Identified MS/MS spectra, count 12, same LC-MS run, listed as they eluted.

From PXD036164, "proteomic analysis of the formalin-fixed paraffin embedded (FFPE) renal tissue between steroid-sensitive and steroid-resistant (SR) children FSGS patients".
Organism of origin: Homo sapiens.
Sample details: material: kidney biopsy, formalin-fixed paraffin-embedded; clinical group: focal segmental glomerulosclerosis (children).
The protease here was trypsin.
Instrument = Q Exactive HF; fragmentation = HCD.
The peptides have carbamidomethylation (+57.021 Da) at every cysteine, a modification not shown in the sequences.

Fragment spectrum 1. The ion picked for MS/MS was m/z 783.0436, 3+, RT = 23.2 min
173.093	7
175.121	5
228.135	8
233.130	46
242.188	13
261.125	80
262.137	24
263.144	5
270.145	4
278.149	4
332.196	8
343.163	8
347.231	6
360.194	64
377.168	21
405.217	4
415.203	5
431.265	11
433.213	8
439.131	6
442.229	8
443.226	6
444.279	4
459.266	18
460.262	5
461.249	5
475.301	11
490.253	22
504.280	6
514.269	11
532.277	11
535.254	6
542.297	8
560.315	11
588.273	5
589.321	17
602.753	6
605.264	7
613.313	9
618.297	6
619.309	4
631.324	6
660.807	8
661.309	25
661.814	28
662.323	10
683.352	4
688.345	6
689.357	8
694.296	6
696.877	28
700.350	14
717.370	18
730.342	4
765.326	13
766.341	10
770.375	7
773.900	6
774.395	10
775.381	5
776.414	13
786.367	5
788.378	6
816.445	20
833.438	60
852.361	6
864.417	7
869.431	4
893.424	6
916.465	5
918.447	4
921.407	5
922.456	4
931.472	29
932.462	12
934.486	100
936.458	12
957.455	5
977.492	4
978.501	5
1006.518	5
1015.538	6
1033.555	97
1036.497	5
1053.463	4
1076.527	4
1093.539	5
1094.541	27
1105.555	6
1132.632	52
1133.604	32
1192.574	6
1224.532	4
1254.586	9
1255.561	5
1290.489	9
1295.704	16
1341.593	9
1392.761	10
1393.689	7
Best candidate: IKPGYM(+15.99)GTAASCYDVQVIDDK (99%)
Precursor mass error: +9.3 ppm
Bonds covered: 12 of 20
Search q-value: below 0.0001
Organism: Homo sapiens
Precursor neutral mass: 2346.109 Da
Order not fixed by the main ion series: I1-K2, P3-T8, D20-K21
Peak identities: 242.188 b2, 262.137 y2, 343.163 DVQ internal, 377.168 y3, 439.131 CYD internal, 442.229 DVQV internal, 490.253 y4, 542.297 b5-NH3, 589.321 y5, 688.345 b6-H2O, 700.350 y6-NH3, 717.370 y6, 766.341 b14++, 816.445 y7, 864.417 b8, 918.447 b9-NH3, 931.472 y8, 1006.518 b10, 1053.463 y19++, 1076.527 b11-NH3, 1093.539 b11, 1094.541 y9, 1254.586 y10, 1341.593 y11

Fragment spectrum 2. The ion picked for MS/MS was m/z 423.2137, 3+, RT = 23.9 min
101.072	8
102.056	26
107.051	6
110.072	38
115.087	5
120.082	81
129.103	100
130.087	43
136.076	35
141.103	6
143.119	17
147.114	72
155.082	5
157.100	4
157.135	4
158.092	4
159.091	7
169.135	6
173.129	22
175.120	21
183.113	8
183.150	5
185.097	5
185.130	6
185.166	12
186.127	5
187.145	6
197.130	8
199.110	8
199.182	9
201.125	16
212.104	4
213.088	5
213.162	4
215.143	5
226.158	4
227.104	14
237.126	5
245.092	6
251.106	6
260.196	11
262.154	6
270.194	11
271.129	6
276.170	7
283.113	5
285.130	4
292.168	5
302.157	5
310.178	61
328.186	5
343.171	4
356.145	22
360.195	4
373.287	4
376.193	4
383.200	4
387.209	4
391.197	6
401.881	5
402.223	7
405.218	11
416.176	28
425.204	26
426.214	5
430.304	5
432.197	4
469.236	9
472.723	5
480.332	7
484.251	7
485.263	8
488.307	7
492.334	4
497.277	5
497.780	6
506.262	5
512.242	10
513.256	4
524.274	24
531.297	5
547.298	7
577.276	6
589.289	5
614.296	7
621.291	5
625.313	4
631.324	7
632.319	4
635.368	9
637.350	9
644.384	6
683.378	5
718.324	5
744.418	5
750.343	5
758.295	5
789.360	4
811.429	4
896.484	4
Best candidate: M(+15.99)YANHFDLLK (99%)
Precursor mass error: +9.9 ppm
Bonds covered: 5 of 9
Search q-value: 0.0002
Organism: Homo sapiens
Precursor neutral mass: 1266.619 Da
Order not fixed by the main ion series: M1-H5
Peak identities: 110.072 imm H, 120.082 imm F, 129.103 y1-H2O, 130.087 y1-NH3, 136.076 imm Y, 147.114 y1, 187.145 y3++, 260.196 y2, 283.113 a2, 373.287 y3, 488.307 y4, 635.368 y5

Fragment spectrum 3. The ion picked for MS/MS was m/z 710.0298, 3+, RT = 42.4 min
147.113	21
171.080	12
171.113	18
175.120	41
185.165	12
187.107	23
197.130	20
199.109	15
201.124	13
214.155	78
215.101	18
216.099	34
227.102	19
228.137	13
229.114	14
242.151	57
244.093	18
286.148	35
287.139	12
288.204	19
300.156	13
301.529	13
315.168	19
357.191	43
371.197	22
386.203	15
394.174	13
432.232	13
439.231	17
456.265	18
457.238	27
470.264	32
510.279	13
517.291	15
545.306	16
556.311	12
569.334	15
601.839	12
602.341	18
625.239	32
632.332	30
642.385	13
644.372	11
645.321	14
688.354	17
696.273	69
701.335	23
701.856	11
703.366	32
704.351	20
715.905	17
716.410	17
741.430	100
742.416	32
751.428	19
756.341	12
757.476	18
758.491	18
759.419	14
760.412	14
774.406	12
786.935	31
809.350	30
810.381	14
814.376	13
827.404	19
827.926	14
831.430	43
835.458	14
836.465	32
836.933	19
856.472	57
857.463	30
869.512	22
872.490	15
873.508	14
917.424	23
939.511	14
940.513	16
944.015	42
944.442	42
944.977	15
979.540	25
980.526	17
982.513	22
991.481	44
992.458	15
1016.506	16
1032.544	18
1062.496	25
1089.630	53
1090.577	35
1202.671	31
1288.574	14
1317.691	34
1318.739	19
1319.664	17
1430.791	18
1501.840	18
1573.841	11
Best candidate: VWAVLPSSPEACGAASLQER (99%)
Precursor mass error: +12.1 ppm
Bonds covered: 12 of 19
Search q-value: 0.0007
Organism: Homo sapiens
Precursor neutral mass: 2127.068 Da
Order not fixed by the main ion series: V1-A3, P6-S8, P9-E10, L17-E19
Peak identities: 175.120 y1, 286.148 y2-H2O, 287.139 y2-NH3, 357.191 b3, 456.265 b4, 545.306 y4, 569.334 b5, 632.332 y5, 703.366 y6, 704.351 precursor-NH3+++, 774.406 y7, 831.430 y8, 991.481 y9, 1062.496 y10, 1288.574 y12

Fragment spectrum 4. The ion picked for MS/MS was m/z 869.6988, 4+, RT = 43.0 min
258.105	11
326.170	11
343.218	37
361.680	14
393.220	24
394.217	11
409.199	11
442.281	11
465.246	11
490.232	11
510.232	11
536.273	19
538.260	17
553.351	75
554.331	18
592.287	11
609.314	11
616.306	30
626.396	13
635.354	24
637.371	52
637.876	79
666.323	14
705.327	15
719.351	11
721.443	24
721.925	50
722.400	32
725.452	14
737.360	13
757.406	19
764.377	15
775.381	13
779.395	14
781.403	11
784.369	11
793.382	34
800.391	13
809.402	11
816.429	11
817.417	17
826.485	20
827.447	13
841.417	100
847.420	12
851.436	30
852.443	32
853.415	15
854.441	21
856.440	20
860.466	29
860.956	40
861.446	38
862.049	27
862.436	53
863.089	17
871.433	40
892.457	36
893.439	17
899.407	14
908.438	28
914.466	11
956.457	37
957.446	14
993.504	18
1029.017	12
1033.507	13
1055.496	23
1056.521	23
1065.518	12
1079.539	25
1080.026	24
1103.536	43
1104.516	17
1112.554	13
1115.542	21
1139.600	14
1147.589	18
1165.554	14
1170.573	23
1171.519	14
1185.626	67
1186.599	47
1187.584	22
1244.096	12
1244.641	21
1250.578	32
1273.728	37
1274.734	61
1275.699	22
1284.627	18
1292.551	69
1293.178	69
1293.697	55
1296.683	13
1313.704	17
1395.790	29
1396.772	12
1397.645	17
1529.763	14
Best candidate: EQPAAGPAAVPGGGSATAVRPPVPAVDFGNAQEAYR (90%)
Precursor mass error: +10.9 ppm
Bonds covered: 14 of 35
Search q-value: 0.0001
Organism: Homo sapiens
Precursor neutral mass: 3474.766 Da
Order not fixed by the main ion series: E1-Q2, P3-A9, P11-G13, G14-A16, V19-P21, P22-V23, P24-D27, G29-N30, E33-R36
Peak identities: 258.105 b2, 538.260 y4, 666.323 y5, 705.327 b8-NH3, 719.351 y13++, 737.360 y6, 775.381 b9-H2O, 793.382 b9, 817.417 y15++, 892.457 b10, 908.438 y8, 993.504 y18++, 1029.017 y19++, 1055.496 y9, 1079.539 y20++, 1103.536 b13
Probable second peptide in the scan: VGGEFFFDPQPADASR, 2+, precursor 870.41. Ions: 490.232 b5, 616.306 y6, 784.369 b7, 841.417 y8, 1250.578 y11, 1397.645 y12

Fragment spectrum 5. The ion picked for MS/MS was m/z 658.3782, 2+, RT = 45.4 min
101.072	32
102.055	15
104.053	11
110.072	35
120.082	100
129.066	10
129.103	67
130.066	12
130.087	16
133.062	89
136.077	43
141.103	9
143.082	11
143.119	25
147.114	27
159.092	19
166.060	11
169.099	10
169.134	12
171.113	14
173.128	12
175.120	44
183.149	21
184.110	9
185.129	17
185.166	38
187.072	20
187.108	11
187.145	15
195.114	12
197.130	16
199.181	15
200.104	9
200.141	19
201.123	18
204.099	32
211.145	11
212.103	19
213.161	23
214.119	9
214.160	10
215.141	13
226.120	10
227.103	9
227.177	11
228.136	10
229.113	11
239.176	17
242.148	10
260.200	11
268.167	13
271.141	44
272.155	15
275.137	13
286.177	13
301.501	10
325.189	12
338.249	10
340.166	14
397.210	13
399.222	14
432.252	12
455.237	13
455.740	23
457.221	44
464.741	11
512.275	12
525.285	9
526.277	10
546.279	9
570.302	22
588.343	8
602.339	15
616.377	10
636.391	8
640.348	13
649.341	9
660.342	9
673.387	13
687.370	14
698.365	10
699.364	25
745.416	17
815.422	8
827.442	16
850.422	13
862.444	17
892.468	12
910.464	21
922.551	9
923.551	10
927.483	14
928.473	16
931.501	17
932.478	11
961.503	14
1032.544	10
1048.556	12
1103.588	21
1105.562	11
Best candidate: IVATWEAISLGR (90%)
Precursor mass error: +9.3 ppm
Bonds covered: 7 of 11
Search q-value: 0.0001
Organism: Homo sapiens
Precursor neutral mass: 1314.742 Da
Order not fixed by the main ion series: I1-V2, A7-I8, S9-G11
Peak identities: 102.055 imm E, 159.092 imm W, 175.120 y1, 185.166 a2, 213.161 b2, 432.252 y4, 616.377 y6, 745.416 y7, 931.501 y8, 1032.544 y9, 1103.588 y10

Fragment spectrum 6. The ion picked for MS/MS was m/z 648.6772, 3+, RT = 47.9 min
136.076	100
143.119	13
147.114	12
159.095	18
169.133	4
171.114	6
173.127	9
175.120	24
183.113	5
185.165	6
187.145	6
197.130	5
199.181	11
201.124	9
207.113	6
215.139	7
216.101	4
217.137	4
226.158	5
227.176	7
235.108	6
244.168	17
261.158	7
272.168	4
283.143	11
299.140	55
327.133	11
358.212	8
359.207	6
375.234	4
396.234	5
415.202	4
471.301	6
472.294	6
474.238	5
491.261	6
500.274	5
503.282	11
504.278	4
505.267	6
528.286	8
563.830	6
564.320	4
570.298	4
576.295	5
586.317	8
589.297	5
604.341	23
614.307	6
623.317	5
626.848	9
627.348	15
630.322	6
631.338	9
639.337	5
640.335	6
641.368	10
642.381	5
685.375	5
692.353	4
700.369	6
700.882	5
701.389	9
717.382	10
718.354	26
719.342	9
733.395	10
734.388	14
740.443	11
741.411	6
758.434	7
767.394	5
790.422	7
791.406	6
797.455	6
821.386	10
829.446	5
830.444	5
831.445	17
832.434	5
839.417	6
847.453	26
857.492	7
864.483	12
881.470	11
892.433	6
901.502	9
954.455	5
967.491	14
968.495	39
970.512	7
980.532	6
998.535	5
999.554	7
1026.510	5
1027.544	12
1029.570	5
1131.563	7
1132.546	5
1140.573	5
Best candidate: IPVM(+15.99)ALVGNDAGWTQISR (99%)
Precursor mass error: +8.4 ppm
Bonds covered: 10 of 17
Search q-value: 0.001
Organism: Homo sapiens
Precursor neutral mass: 1943.010 Da
Order not fixed by the main ion series: I1-A5, N9-D10, T14-Q15, I16-S17
Peak identities: 159.095 imm W, 175.120 y1, 358.212 y3-NH3, 375.234 y3, 528.286 b5, 604.341 y5, 641.368 b6, 740.443 b7, 790.422 y6, 797.455 b8, 829.446 y7-H2O, 830.444 y7-H2O iso1, 847.453 y7, 998.535 a10, 1026.510 b10

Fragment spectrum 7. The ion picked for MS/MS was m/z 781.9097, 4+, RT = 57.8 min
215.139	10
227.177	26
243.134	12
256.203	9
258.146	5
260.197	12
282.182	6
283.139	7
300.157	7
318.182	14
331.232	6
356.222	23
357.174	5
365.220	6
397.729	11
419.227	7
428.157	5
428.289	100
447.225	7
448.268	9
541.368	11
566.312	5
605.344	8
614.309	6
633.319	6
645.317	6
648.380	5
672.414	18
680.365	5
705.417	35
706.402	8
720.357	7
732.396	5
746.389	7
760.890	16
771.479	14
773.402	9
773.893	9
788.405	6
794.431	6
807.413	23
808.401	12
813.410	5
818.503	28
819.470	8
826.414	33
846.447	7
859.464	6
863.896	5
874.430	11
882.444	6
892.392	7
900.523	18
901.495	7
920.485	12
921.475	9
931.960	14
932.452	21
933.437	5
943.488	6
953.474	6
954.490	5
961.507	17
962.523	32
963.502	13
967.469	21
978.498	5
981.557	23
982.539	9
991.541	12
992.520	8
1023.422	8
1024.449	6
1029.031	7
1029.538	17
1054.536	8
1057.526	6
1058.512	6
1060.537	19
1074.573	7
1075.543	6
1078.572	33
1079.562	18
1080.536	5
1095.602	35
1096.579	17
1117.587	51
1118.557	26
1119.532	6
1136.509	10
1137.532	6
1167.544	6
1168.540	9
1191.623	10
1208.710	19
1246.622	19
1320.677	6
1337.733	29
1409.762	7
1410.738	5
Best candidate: KVADALTNAVAHVDDMPNALSALSDLHAHK (90%)
Precursor mass error: +10.4 ppm
Bonds covered: 10 of 29
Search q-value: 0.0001
Organism: Homo sapiens
Precursor neutral mass: 3123.610 Da
Order not fixed by the main ion series: K1-A5, L6-D15, P17-N18, S24-D25, L26-K30
Peak identities: 282.182 b3-NH3, 605.344 y5, 645.317 b19+++, 680.365 y13-NH3++, 760.890 b15++, 773.402 b23+++, 807.413 y7, 826.414 b16++, 920.485 y8, 931.960 b18++, 967.469 b19++, 991.541 y9, 1058.512 b21-H2O++, 1060.537 y10-H2O, 1078.572 y10, 1320.677 y25++
Probable second peptide in the scan: LIELNYLGTVSLTK, 2+, precursor 782.46. Ions: 227.177 b2, 356.222 b3, 705.417 y7, 818.503 y8, 1095.602 y10, 1337.733 y12

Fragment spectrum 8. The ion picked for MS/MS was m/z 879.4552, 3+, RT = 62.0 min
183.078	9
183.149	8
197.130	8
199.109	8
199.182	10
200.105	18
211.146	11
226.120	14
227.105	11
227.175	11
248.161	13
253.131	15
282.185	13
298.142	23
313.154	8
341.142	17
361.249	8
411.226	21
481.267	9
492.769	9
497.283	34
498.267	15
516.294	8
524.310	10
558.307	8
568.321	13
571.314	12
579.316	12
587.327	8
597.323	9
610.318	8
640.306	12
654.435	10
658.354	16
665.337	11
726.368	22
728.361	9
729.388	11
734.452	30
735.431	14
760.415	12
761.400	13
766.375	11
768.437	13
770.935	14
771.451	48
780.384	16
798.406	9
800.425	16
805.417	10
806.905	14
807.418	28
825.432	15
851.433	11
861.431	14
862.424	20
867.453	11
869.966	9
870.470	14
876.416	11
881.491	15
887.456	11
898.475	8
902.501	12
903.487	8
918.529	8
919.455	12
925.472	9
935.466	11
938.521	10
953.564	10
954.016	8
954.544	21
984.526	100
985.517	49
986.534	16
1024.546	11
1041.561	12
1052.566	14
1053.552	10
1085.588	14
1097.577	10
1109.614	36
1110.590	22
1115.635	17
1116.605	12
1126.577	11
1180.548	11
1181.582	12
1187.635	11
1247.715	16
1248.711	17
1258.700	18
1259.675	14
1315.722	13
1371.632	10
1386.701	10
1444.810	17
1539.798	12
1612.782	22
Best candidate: AQPAELSVEVPENYGGNFPLYLTK (90%)
Precursor mass error: +10.2 ppm
Bonds covered: 11 of 23
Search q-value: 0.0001
Organism: Homo sapiens
Precursor neutral mass: 2635.344 Da
Order not fixed by the main ion series: A1-Q2, P3-L6, S7-E9, P11-E12, N13-Y14, G16-F18, P19-L20, T23-K24
Peak identities: 183.078 b2-NH3, 200.105 b2, 248.161 y2, 361.249 y3, 524.310 y4, 610.318 b6, 734.452 y6, 798.406 y14-NH3++, 806.905 y14++, 925.472 b9, 1024.546 b10, 1052.566 y9, 1109.614 y10, 1126.577 y20-NH3++, 1386.701 y12, 1612.782 y14

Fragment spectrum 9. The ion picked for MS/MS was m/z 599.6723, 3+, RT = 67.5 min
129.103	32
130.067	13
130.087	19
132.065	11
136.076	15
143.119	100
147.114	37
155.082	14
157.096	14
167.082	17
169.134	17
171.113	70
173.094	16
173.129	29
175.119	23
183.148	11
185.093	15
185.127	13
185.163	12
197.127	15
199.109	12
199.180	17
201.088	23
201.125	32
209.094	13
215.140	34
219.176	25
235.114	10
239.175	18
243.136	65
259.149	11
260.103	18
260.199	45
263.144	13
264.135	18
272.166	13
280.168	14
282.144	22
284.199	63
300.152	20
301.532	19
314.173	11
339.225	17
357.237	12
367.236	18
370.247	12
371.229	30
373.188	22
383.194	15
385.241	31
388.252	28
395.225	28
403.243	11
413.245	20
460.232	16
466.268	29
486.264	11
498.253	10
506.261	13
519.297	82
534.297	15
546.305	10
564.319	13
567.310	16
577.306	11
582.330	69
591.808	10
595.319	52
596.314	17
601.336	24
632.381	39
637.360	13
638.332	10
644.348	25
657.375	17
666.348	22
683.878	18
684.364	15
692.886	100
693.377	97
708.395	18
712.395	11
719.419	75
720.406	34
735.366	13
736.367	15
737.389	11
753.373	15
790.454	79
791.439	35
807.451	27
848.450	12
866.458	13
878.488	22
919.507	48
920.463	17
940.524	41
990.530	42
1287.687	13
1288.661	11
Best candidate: GLLEPPSLAEASLMQLK (99%)
Precursor mass error: +10.9 ppm
Bonds covered: 13 of 16
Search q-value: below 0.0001
Organism: Homo sapiens
Precursor neutral mass: 1795.995 Da
Order not fixed by the main ion series: G1-L2, P6-L8
Peak identities: 129.103 y1-H2O, 130.087 y1-NH3, 143.119 a2, 147.114 y1, 157.096 PS-CO internal, 167.082 PS-H2O internal, 171.113 b2, 173.094 AE-CO internal, 173.129 SL-CO internal, 185.093 PS internal, 185.127 LA internal, 201.088 AE internal, 201.125 SL internal, 215.140 LE-CO internal, 243.136 LE internal, 260.199 y2, 264.135 PPS-H2O internal, 282.144 PPS internal, 284.199 b3, 314.173 LAE internal, 370.247 y3-H2O, 371.229 y3-NH3, 373.188 LMQ internal, 388.252 y3, 395.225 b4-H2O, 413.245 b4, 466.268 PPSLA internal, 519.297 y4, 632.381 y5, 644.348 y12++, 683.878 y13-H2O++, 684.364 y13-NH3++, 692.886 y13++, 719.419 y6, 790.454 y7, 807.451 b8, 878.488 b9, 919.507 y8, 990.530 y9, 1287.687 y12

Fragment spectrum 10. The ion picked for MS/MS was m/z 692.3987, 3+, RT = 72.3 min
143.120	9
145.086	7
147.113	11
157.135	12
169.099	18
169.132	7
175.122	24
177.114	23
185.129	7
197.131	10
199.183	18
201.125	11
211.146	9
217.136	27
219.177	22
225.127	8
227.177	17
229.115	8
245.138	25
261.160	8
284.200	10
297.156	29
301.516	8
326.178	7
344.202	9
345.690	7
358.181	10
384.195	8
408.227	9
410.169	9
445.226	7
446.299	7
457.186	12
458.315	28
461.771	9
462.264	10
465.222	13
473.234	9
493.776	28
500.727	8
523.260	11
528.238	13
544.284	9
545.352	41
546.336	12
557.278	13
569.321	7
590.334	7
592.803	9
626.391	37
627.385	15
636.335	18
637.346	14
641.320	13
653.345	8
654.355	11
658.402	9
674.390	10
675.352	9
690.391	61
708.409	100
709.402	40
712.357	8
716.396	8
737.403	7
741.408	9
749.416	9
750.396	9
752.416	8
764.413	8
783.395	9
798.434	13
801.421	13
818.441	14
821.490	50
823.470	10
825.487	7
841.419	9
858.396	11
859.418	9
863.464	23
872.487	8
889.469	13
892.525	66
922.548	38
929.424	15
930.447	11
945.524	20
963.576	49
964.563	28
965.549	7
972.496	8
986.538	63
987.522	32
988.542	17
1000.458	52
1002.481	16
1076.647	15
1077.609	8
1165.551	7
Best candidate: LLVQDFFLLPAQPM(+15.99)ISVK (99%)
Precursor mass error: +9.9 ppm
Bonds covered: 10 of 17
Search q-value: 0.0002
Organism: Homo sapiens
Precursor neutral mass: 2074.174 Da
Order not fixed by the main ion series: V3-D5, P13-M14, I15-V17
Peak identities: 147.113 y1, 199.183 a2, 227.177 b2, 345.690 y6++, 446.299 y4, 461.771 y9-CH4SO++, 493.776 y9++, 569.321 b5, 626.391 y6-CH4SO, 690.391 y6, 716.396 b6, 801.421 y7-NH3, 818.441 y7, 825.487 y8-CH4SO, 863.464 b7, 889.469 y8, 986.538 y9

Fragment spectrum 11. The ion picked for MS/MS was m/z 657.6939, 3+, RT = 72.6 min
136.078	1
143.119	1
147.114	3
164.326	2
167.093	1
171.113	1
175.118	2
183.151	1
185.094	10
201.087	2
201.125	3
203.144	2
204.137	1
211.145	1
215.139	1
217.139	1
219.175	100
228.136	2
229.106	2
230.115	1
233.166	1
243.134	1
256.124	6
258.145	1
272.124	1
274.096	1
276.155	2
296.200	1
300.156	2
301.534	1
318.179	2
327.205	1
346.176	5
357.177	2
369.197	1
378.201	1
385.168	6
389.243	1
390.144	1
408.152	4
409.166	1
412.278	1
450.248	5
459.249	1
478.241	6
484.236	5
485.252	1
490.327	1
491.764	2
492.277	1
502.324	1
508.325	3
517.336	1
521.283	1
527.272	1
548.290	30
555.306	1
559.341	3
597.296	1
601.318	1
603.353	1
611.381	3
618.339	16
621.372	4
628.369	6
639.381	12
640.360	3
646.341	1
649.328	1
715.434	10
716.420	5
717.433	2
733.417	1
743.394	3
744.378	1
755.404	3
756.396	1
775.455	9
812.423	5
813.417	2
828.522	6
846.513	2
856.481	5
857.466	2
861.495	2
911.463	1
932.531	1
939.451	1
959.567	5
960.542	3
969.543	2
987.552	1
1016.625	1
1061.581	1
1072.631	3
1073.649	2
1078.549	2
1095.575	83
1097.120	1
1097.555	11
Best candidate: (+42.01)-AAAEVADTQLMLGVGLIEK (90%)
Precursor mass error: +10.4 ppm
Bonds covered: 13 of 18
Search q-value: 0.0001
Organism: Homo sapiens
Precursor neutral mass: 1970.060 Da
Order not fixed by the main ion series: A1-A2, A6-Q9, G13-V14
Peak identities: 147.114 y1, 185.094 b2, 228.136 a3, 256.124 b3, 258.145 y2-H2O, 276.155 y2, 357.177 a4, 385.168 b4, 389.243 y3, 484.236 b5, 502.324 y4, 559.341 y5, 715.434 y7, 828.522 y8, 959.567 y9, 1072.631 y10

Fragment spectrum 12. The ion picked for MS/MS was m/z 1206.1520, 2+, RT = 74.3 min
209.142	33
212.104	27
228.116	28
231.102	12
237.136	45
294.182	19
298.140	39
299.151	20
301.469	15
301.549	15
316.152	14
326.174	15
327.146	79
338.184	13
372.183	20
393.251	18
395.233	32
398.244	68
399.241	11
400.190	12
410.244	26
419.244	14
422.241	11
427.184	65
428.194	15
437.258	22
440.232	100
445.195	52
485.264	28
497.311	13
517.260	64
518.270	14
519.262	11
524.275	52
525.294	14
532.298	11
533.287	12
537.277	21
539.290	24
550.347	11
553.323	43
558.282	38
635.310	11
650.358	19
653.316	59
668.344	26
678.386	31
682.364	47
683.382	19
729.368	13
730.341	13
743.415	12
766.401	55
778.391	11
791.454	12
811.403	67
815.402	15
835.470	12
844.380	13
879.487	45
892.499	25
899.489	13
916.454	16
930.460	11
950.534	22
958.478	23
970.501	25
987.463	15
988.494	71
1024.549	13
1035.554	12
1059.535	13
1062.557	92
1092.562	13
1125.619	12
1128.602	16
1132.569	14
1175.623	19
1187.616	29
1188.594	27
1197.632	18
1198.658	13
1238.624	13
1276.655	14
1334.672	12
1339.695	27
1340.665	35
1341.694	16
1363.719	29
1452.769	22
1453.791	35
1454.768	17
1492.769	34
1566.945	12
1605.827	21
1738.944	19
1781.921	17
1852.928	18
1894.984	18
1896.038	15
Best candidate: GVPNPIDLLESTLYESSVVPGPK (90%)
Precursor mass error: +10.9 ppm
Bonds covered: 9 of 22
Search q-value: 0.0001
Organism: Homo sapiens
Precursor neutral mass: 2410.289 Da
Order not fixed by the main ion series: G1-L8, E15-V18, P20-K23
Peak identities: 398.244 y4, 497.311 y5, 682.364 y13++, 899.489 y9, 1062.557 y10, 1175.623 y11, 1197.632 precursor-NH3++, 1276.655 y12, 1363.719 y13, 1492.769 y14, 1605.827 y15